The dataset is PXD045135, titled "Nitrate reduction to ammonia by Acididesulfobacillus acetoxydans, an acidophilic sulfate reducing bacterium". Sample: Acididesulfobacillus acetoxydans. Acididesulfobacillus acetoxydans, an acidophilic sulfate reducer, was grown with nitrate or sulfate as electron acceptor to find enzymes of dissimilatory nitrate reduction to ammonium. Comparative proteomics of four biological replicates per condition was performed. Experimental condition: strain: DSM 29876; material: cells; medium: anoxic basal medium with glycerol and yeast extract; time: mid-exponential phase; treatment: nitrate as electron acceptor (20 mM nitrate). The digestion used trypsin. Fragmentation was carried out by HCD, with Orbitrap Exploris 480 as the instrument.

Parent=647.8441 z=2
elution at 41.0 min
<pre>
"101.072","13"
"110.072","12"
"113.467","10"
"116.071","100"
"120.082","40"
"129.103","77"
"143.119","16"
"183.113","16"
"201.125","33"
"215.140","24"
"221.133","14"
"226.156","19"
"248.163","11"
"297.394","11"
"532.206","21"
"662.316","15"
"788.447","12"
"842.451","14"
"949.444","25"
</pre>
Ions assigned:
116.071,y1
120.082,Imm-F
949.444,b8-H2O
215.140,y2
532.206,b4-NH3
662.316,b5
101.072,a1
Best hit: QYQELGFTIVP (confidence 90%)
Modified residues: none | Formula: C61H91N13O18 | Theoretical neutral mass: 1293.6605 Da | Mass error: +10.1 ppm | Cleavages seen: 3 of 10 | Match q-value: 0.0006 | Protein: Aldolase-type TIM barrel (DEACI_4105, A0A8S0WIE4) | Location: 334-344 | Organism: Acididesulfobacillus acetoxydans | Measured neutral mass: 1293.674 Da | Residues whose order the peaks leave open: Q1-L5, G6-I9